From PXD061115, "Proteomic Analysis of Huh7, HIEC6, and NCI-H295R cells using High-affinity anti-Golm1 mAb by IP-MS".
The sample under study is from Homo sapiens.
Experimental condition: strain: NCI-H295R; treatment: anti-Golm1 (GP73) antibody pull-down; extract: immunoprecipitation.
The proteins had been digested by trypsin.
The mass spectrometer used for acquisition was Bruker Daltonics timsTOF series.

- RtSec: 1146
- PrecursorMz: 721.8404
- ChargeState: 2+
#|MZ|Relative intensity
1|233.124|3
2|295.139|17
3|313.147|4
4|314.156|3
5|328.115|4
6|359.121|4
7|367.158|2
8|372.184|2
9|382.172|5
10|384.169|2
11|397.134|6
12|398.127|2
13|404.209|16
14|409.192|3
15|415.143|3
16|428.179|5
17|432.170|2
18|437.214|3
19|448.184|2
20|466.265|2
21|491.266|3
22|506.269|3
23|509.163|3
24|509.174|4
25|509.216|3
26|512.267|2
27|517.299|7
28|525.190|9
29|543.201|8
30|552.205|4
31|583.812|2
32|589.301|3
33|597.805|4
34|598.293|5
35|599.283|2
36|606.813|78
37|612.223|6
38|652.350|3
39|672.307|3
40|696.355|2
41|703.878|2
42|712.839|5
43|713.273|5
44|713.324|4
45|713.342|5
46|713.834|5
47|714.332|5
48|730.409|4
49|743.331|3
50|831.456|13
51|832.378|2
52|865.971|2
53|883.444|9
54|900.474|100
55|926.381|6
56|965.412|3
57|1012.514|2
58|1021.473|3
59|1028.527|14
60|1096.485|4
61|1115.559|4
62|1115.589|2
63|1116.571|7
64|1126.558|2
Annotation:
| m/z | ion |
|---|---|
| 404.209 | y4 |
| 517.299 | y5 |
| 730.409 | y7 |
| 831.456 | y8 |
| 900.474 | y9 |
| 1028.527 | y10 |
| 1115.559 | y11 |
| 606.813 | y12²⁺ |
| 328.115 | b3 |
| 415.143 | b4 |
| 543.201 | b5 |
| 612.223 | b6 |
| 713.273 | b7 |
| 926.381 | b9 |
| 1096.485 | b11 |
| 883.444 | y9-NH3 |
| 597.805 | y12-H2O²⁺ |
| 598.293 | y12-NH3²⁺ |
| 397.134 | b4-H2O |
| 525.190 | b5-H2O |
| 1021.473 | b10-H2O |
| 712.839 | p-H2O²⁺ |
| 713.324 | p-NH3²⁺ |
| 295.139 | int. PSQ-H2O |
| 313.147 | int. PSQ |
| 382.172 | int. PSQS[-18.0106] |
| 428.179 | int. DPSQ |
| 713.342 | p-H2O²⁺ isotope |
Candidate: DDPSQS[-18.0106]TNVLGEAK
Conf.: strong
Mods: dehydration on S6
Calculated monoisotopic mass: 1441.6685 Da
Explained intensity: 77%
Backbone bonds with an ion: 9 of 13
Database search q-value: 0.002
Protein's organism: Staphylococcus aureus
Neutral mass: 1441.666 Da
Order not fixed by the main ion series: N8-V9, E12-K14